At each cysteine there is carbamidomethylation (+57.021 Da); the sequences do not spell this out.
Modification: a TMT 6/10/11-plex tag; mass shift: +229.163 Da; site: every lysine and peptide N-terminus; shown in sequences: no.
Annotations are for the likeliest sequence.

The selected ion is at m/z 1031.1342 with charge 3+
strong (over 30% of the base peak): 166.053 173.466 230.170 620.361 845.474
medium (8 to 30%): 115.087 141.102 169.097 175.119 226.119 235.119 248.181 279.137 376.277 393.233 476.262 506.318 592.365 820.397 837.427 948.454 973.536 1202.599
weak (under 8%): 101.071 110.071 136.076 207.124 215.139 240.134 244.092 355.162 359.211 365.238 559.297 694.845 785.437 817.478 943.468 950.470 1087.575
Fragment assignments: 166.053 -> y1, 279.137 -> y2, 393.233 -> b1, 506.318 -> b2, 620.361 -> b3, 845.474 -> b5, 973.536 -> b6, 1087.575 -> b7, 1202.599 -> b8, 215.139 -> y2-CH4SO, 365.238 -> a1, 592.365 -> a3, 817.478 -> a5, 207.124 -> internal PH-CO, 226.119 -> internal PQ, 235.119 -> internal PH, 244.092 -> internal QD, 476.262 -> internal PHAGL, 101.071 -> Q immonium, 110.071 -> H immonium, 136.076 -> Y immonium, 230.170 -> cleaved tag
Possible peptides:
  YLNPQQNDNAM(ox)DTDPHAGLTQDQIM(ox) (90%)
Error: -1.7 ppm
Bond coverage: 9 of 24
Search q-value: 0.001
Protein's organism: Chaetomium thermophilum

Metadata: Source organism: Thermochaetoides thermophila. Conditions of this sample: strain: CGMCC 3.17990; material: mycelium; medium: CCM medium; time: 3 days growth; temperature: 30, 50 and 55 °C mixed in one TMT set; fraction: 1. enzyme=trypsin. Data were collected with HCD fragmentation on Q Exactive Plus.